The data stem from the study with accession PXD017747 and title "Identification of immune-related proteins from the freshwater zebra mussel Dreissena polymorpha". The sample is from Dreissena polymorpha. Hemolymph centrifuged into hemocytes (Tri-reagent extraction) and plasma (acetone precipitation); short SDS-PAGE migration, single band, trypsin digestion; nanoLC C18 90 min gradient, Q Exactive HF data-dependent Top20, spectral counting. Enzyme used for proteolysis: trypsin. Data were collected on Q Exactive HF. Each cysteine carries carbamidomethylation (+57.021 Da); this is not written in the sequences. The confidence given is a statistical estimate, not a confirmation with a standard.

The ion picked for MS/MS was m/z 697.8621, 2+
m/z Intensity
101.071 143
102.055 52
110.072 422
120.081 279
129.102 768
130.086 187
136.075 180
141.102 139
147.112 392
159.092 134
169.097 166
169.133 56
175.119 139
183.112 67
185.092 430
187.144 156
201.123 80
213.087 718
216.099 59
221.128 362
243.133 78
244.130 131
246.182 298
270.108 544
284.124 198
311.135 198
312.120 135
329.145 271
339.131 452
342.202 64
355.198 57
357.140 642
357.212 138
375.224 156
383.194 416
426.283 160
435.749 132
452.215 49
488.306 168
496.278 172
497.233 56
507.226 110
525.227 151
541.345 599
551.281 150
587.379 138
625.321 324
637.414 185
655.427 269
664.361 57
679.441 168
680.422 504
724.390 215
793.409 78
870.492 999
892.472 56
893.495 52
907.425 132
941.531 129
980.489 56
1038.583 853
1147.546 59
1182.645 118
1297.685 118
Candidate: PDGSPAPGEVIEVK
Probability: 99%
Calculated mass: 1393.7089 Da
Matched intensity: 65%
Bonds covered: 10 of 13
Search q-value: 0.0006
From protein: Alpha-2-macroglobulin (DPMN_107739, A0A9D4K7I7)
Taxon: Dreissena polymorpha
Observed mass: 1393.710 Da
Order not shown by the fragments: P1-D2, P7-E9
Assigned peaks: y1 = 147.112, y2 = 246.182, y3 = 375.224, y4 = 488.306, y5 = 587.379, y8 = 870.492, y8 2+ = 435.749, y9 = 941.531, y10 = 1038.583, y12 = 1182.645, b2 = 213.087, b3 = 270.108, b4 = 357.140, b6 = 525.227, b10 = 907.425, y1-H2O = 129.102, y1-NH3 = 130.086, y3-H2O = 357.212, b4-H2O = 339.131, b6-H2O = 507.226, a2 = 185.092, a4 = 329.145, a6 = 497.233, PA-CO internal = 141.102, PA internal = 169.097, IE internal = 243.133, PGE internal = 284.124, EVI internal = 342.202, PGEV internal = 383.194, PAPGE internal = 452.215, PGEVI internal = 496.278, PAPGEV internal = 551.281, PGEVIE internal = 625.321, imm. E = 102.055